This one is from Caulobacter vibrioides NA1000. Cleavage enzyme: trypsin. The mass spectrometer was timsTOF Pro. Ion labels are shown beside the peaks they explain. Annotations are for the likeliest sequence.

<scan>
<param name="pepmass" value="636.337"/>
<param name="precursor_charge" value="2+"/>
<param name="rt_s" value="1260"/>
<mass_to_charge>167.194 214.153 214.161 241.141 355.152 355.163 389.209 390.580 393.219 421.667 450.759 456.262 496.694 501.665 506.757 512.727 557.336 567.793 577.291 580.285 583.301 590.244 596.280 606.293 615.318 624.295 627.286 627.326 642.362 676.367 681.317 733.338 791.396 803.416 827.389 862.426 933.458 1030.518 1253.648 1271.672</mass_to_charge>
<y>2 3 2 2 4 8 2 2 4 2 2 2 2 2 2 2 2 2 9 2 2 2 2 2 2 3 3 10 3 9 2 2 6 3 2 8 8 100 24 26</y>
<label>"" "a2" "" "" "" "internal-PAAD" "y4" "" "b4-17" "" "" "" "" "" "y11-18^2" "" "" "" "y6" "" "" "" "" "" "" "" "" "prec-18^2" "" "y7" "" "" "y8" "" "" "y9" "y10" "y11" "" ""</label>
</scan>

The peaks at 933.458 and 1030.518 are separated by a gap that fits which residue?
Between the peaks lies a gap of 97.060, matching proline (P), for which the residue mass is 97.053.

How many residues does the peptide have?
Residue count: 13.

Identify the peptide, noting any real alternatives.
QIPAADVSTQGGK
Assignment confidence: 90%

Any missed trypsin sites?
No missed sites.

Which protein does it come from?
D-3-phosphoglycerate dehydrogenase (CCNA_03322, A0A0H3CCT7), residues 117 to 129.

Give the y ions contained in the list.
y4, y6, y7, y8, y9, y10 and y11.

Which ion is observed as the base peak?
m/z 1030.518 represents y11, namely the last 11 residues (PAADVSTQGGK), charge 1+.